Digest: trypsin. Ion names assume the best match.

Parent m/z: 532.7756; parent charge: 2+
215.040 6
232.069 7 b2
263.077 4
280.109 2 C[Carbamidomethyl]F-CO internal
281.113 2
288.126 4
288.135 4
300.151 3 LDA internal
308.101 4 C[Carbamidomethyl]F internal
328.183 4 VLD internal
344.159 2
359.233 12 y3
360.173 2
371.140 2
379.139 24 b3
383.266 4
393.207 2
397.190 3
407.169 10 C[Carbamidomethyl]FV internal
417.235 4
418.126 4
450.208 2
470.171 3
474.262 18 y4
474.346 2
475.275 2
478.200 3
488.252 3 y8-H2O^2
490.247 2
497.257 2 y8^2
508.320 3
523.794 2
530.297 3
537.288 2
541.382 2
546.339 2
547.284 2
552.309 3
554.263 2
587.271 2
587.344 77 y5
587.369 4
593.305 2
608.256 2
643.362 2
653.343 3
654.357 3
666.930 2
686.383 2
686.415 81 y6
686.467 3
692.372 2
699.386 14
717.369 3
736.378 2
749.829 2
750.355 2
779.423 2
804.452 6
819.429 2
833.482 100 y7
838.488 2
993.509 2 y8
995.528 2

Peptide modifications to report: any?
Yes, namely carbamidomethylation on C2.

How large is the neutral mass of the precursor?
1063.537 Da = 2 × (m/z − 1.00728).

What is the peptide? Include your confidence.
1) AC[Carbamidomethyl]FVLDAIR | 99%

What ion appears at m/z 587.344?
That peak, m/z 587.344, is y5: the last 5 residues (LDAIR), charge 1+.

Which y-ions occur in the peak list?
y3, y4, y5, y6, y7 and y8.

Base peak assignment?
The ion at m/z 833.482 is y7, corresponding to the last 7 residues (FVLDAIR), charge 1+.

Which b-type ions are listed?
b2 and b3.